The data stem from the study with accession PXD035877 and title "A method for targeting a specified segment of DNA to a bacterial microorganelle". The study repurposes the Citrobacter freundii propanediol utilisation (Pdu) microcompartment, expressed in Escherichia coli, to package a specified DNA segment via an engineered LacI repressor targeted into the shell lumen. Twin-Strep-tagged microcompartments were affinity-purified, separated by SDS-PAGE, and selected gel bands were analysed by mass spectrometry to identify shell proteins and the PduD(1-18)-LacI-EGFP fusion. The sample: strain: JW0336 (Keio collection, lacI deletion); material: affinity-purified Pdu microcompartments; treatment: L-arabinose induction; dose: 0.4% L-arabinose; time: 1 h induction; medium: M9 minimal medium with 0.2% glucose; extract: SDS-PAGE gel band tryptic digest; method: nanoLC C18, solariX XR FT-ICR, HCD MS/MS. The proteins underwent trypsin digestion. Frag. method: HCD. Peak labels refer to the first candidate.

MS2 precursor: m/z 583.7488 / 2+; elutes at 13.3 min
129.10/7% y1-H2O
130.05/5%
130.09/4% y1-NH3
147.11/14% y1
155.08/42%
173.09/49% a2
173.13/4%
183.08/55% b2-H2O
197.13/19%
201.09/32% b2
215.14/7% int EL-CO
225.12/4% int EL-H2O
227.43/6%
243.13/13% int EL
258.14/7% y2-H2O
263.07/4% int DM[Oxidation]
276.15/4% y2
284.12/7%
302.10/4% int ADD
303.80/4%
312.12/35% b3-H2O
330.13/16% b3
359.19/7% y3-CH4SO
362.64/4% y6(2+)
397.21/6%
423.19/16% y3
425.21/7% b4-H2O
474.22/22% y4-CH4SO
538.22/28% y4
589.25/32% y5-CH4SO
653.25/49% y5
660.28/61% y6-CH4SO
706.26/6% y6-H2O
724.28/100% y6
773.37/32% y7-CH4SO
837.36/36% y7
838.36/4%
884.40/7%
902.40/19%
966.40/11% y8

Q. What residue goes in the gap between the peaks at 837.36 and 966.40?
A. Taking the difference yields 129.04, in agreement with glutamate (E), residue mass 129.04.

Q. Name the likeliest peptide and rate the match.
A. EAELADDM[Oxidation]EK - 99%

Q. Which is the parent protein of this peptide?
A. Host-nuclease inhibitor protein Gam of bacteriphage BP-933W (gamW, A0A6M7H0U4), residues 28 to 37 (shared; other genes: 2).

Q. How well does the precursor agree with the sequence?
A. The calculated m/z comes out at 583.7477, for an error of +1.9 ppm.

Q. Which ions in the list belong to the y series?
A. y1, y2, y3, y4, y5, y6, y7 and y8.